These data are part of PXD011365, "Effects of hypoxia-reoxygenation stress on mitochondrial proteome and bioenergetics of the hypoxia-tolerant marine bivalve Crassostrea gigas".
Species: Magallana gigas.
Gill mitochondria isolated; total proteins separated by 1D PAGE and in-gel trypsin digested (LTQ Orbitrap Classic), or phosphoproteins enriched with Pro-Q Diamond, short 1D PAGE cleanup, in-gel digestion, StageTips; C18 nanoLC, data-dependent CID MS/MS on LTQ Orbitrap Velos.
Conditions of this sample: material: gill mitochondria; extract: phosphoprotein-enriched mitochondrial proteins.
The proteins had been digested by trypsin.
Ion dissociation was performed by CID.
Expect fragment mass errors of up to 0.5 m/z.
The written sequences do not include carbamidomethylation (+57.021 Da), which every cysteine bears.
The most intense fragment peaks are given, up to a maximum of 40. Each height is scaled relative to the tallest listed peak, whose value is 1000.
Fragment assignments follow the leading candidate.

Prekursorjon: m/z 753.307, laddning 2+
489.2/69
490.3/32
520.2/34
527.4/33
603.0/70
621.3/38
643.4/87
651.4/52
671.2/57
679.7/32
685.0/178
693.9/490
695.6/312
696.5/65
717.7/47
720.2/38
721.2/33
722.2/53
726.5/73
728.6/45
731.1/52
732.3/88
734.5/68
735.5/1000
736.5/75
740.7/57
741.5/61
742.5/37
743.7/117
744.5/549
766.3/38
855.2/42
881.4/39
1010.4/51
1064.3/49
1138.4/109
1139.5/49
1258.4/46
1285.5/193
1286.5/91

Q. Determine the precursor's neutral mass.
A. Neutral mass: 1504.599 Da; formula: (m/z − 1.00728) × 2.

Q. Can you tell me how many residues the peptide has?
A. Number of residues: 12.

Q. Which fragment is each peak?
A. 520.2 -> b4+, 651.4 -> b5+, 766.3 -> b6+, 881.4 -> b7+, 1010.4 -> b8+, 1138.4 -> b9+, 1285.5 -> b10+, 643.4 -> b10++, 693.9 -> b11++, 685.0 -> b11-H2O++, 744.5 -> precursor-H2O++, 1139.5 -> b9+ M+1, 1286.5 -> b10+ M+1

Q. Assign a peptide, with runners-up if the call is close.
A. {"KFDEMDDEQFTT": 0.99}

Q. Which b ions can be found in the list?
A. b4, b5, b6, b7, b8, b9, b10 and b11.

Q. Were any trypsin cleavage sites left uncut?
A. The missed-cleavage count is 1, with no cut after K1.

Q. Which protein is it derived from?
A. Estrogen sulfotransferase (CGI_10010727, K1PIV5), residues 1330 to 1341.